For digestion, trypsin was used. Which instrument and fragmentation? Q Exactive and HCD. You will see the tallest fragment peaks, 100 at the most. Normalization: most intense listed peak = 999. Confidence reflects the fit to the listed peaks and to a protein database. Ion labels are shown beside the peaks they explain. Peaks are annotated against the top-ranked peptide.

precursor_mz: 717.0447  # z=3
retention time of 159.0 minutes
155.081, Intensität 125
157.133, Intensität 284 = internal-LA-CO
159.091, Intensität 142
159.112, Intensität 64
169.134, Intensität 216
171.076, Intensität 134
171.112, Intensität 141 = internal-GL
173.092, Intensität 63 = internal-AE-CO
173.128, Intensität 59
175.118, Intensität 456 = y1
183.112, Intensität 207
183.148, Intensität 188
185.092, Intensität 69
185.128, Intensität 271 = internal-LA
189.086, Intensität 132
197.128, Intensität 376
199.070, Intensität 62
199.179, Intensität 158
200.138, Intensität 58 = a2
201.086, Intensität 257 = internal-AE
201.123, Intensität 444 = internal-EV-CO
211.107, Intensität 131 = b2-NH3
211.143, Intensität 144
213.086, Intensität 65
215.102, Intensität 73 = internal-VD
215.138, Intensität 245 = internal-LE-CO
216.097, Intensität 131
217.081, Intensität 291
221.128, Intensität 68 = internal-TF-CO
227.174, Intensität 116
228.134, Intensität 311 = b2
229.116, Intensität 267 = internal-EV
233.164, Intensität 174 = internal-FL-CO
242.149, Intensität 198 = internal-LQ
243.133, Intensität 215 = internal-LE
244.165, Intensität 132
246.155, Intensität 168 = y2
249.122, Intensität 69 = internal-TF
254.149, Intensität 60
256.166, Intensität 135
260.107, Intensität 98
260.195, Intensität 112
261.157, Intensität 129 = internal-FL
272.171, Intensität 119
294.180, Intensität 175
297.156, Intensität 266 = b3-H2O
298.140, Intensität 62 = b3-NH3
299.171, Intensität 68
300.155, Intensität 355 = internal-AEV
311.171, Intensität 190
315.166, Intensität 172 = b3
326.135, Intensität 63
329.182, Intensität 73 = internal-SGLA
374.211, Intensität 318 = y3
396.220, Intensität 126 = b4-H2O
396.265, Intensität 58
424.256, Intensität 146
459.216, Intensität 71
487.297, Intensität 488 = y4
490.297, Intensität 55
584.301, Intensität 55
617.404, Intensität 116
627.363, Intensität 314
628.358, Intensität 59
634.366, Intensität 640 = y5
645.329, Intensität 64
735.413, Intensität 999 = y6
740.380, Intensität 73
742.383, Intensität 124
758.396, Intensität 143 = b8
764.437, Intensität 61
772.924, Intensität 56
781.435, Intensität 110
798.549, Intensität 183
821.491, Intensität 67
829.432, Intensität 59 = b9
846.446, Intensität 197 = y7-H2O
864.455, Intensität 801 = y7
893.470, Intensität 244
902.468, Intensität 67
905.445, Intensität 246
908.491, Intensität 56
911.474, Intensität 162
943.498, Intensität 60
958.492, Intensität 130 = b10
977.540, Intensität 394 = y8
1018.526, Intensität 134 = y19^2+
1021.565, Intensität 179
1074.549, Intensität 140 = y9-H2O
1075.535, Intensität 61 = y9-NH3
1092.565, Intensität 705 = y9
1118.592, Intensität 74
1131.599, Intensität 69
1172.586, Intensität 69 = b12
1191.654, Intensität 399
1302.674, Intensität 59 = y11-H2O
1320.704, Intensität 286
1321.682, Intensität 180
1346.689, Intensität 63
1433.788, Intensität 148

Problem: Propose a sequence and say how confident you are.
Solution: INSVSSGLAEVDLETFLQAR [0.99]

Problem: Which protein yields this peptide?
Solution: Citramalyl-CoA lyase, mitochondrial (Clybl, Q8R4N0), residues 106 to 125.

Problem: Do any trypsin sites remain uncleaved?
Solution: No, none.

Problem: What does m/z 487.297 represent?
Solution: That's y4 at m/z 487.297, in other words the last 4 residues (LQAR), charge 1+.